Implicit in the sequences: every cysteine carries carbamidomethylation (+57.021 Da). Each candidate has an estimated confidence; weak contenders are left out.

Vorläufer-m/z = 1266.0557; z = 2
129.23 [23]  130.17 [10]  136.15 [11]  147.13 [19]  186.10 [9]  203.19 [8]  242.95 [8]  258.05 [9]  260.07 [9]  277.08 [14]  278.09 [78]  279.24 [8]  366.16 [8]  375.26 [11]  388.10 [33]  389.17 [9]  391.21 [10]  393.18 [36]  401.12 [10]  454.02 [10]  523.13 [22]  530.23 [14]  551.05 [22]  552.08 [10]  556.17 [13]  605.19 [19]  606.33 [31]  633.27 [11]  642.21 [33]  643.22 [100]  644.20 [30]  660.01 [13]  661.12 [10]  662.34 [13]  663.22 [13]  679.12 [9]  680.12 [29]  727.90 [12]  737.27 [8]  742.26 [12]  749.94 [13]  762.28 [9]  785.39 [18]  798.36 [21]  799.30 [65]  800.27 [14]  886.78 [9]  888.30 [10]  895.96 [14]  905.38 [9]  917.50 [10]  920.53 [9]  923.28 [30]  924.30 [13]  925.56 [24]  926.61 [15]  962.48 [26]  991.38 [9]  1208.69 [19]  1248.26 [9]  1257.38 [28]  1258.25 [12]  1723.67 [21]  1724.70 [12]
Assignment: DSGQYEKDFLEADAYGVSYN(deam)MK
Certainty: almost certain
Modifications: deamidation on N20; Calculated mass: 2530.0846 Da; Share of listed intensity explained: 60%; Bonds covered: 16 of 21; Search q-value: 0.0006; Order taken from the database: S2-G3, F9-D13
Peak annotations:
129.23 [23][n/a]  130.17 [10][n/a]  136.15 [11][imm Y]  147.13 [19][y1+]  186.10 [9][n/a]  203.19 [8][n/a]  242.95 [8][n/a]  258.05 [9][n/a]  260.07 [9][b3+]  277.08 [14][n/a]  278.09 [78][y2+]  279.24 [8][n/a]  366.16 [8][n/a]  375.26 [11][n/a]  388.10 [33][b4+]  389.17 [9][b4+ 13C]  391.21 [10][n/a]  393.18 [36][y3+]  401.12 [10][n/a]  454.02 [10][n/a]  523.13 [22][a5+]  530.23 [14][n/a]  551.05 [22][b5+]  552.08 [10][b5+ 13C]  556.17 [13][y4+]  605.19 [19][n/a]  606.33 [31][n/a]  633.27 [11][n/a]  642.21 [33][n/a]  643.22 [100][y5+]  644.20 [30][y5+ 13C]  660.01 [13][n/a]  661.12 [10][n/a]  662.34 [13][n/a]  663.22 [13][b6-NH3+]  679.12 [9][n/a]  680.12 [29][b6+]  727.90 [12][n/a]  737.27 [8][n/a]  742.26 [12][y6+]  749.94 [13][b13++]  762.28 [9][n/a]  785.39 [18][b14++]  798.36 [21][n/a]  799.30 [65][y7+]  800.27 [14][y7+ 13C]  886.78 [9][n/a]  888.30 [10][n/a]  895.96 [14][n/a]  905.38 [9][b8-H2O+]  917.50 [10][y16-H2O++]  920.53 [9][n/a]  923.28 [30][b8+]  924.30 [13][b8+ 13C]  925.56 [24][n/a]  926.61 [15][n/a]  962.48 [26][y8+]  991.38 [9][y17++]  1208.69 [19][y21++]  1248.26 [9][n/a]  1257.38 [28][n/a]  1258.25 [12][n/a]  1723.67 [21][y15+]  1724.70 [12][y15+ 13C]

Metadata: Digested with trypsin. The peptide ions were fragmented by HCD. Fragments were measured at unit resolution, so match them within 0.5 m/z.